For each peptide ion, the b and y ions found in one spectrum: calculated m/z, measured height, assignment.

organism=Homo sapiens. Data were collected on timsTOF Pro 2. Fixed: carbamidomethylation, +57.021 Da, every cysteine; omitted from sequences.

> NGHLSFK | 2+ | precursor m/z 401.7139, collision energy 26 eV
294.18 50 y2
309.13 75 b3
381.21 100 y3
422.21 37 b4
494.30 59 y4
509.25 66 b5
631.36 49 y5
656.32 37 b6
688.38 60 y6

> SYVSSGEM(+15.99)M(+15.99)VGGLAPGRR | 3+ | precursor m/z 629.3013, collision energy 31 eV
251.10 14 b2
350.17 18 b3
437.20 13 b4
485.29 11 y4
524.24 5 b5
681.83 51 y13(2+)
725.35 33 y14(2+)
726.44 14 y7
768.87 100 y15(2+)
818.40 73 y16(2+)
857.33 7 b8

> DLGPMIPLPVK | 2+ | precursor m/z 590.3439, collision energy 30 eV
229.12 18 b2
286.14 16 b3
343.23 26 y3
456.32 13 y4
514.23 12 b5
553.37 66 y5
627.32 23 b6
666.45 12 y6
724.37 11 b7
797.50 14 y7
837.45 18 b8
894.55 19 y8
934.51 13 b9
951.57 100 y9

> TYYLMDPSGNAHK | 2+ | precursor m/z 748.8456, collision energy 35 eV
428.18 79 b3
541.27 100 b4
613.31 32 y6
710.36 94 y7
787.33 34 b6
825.38 36 y8
956.43 78 y9
1069.51 73 y10
1232.57 36 y11